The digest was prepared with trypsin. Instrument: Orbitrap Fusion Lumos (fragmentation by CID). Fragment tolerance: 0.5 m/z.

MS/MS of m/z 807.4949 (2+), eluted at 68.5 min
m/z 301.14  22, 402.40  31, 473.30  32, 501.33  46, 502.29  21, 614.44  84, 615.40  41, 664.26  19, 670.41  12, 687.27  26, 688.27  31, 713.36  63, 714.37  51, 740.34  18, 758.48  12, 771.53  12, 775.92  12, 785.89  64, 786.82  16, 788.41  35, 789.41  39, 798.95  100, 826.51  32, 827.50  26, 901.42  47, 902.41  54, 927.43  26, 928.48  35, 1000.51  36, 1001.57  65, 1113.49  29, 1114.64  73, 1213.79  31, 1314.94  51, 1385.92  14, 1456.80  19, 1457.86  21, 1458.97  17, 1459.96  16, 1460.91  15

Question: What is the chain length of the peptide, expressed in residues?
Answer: Peptide length = 13 residues.

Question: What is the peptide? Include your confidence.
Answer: [TMT6plex]-ATVLVITPSNTLR - 0.99

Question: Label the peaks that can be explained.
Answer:
301.14,b1
473.30,a3
501.33,b3
614.44,b4
615.40,b4 isotope
687.27,y6
713.36,b5
788.41,y7
826.51,b6
901.42,y8
927.43,b7
1000.51,y9
1113.49,y10